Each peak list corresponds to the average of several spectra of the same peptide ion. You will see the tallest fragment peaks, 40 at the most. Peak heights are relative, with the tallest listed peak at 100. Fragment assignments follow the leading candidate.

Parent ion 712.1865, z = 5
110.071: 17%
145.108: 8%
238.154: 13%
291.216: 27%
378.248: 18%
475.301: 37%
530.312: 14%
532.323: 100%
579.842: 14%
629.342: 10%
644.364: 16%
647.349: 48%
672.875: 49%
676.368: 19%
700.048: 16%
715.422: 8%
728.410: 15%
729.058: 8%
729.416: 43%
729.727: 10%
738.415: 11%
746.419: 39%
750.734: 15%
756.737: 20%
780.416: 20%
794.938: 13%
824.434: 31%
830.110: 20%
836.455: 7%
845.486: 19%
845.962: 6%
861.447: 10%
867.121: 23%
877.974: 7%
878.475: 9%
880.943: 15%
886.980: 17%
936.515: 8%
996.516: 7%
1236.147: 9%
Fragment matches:
ion	m/z
y4	532.323
b11^2	672.875
y5	647.349
b12^2	729.416
y6	746.419
y3	475.301
b22^3	824.434
y1	291.216
b23^3	867.121
b17^3	676.368
y7	845.486
y2	378.248
b15-18^2	886.980
imm(H)	110.071
b10^2	644.364
b18^3	700.048
y6-18	728.410
b8^2	530.312
b9^2	579.842
b13^2	794.938
y3^2	238.154
y5-18	629.342
b22^2	1236.147
b19^3	729.058
b16-18^2	936.515
intact tag	145.108
b14-18^2	836.455
Possible sequences:
1. (+144.10)-VINDRFGIVEGLMTTVHASTANQLVVDGPSK(+144.10)	99%
Modifications: an iTRAQ 4-plex tag on the N-terminus and an iTRAQ 4-plex tag on K31 | Theoretical neutral mass: 3555.8963 Da | Residues the ladder does not order: V1-I8, T14-H17, T20-N22

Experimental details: Sample origin: Plasmodium falciparum. Dissociation method: HCD.